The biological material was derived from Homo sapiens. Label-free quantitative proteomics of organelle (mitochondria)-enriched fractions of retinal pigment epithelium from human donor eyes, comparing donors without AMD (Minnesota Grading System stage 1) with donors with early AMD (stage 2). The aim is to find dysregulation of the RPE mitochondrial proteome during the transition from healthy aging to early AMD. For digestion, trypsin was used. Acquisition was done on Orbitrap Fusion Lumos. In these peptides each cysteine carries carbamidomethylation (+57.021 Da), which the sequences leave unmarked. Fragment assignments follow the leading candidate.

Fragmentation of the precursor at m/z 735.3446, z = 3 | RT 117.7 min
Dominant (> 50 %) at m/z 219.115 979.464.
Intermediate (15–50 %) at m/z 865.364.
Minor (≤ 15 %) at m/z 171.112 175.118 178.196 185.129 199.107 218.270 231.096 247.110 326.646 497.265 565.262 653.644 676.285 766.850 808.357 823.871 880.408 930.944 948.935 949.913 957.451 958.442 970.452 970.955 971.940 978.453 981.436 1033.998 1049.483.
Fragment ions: -
ID: unassigned
Observed mass: 2203.012 Da